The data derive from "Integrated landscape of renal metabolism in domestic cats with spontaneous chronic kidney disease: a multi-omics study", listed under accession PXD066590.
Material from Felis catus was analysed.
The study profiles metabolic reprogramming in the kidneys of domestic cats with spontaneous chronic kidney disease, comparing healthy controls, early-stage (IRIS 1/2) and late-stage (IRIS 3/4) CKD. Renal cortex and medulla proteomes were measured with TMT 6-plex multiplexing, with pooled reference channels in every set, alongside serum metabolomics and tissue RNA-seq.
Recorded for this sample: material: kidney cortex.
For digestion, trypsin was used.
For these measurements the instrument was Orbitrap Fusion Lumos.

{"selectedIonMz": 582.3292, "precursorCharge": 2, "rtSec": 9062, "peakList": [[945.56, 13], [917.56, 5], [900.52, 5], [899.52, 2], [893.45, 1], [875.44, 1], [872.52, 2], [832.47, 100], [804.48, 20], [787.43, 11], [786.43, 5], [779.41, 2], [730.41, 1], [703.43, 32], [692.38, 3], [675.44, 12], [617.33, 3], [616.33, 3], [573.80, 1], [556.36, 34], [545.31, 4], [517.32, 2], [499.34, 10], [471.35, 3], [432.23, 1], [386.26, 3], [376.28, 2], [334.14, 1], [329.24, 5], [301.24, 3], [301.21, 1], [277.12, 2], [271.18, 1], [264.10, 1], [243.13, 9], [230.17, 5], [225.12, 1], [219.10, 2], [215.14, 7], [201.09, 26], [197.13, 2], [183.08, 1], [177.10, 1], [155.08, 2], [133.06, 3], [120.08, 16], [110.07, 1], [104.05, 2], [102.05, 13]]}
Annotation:
| m/z | ion |
|---|---|
| 102.05 | imm(E) |
| 120.08 | imm(F) |
| 201.09 | y2-H2O |
| 215.14 | EL-CO internal |
| 219.10 | y2 |
| 225.12 | EL-H2O internal |
| 230.17 | intact tag |
| 243.13 | EL internal |
| 277.12 | FE internal |
| 301.24 | a1 |
| 329.24 | b1 |
| 334.14 | GFE internal |
| 386.26 | b2 |
| 471.35 | a3 |
| 499.34 | b3 |
| 556.36 | b4 |
| 675.44 | a5 |
| 703.43 | b5 |
| 804.48 | a6 |
| 832.47 | b6 |
| 917.56 | a7 |
| 945.56 | b7 |
Proposed sequence: [TMT6plex]-VGLGFELEA - very strong, 99%
Modified residues: a TMT 6/10/11-plex tag on the N-terminus
Calculated monoisotopic mass: 1162.6437 Da
Explained intensity: 83%
Bonds covered: 7 of 8
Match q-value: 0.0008
Protein match: Non-selective voltage-gated ion channel VDAC3 (VDAC3, A0ABI7ZE62)
Protein positions: 276-284
Neutral mass: 1162.644 Da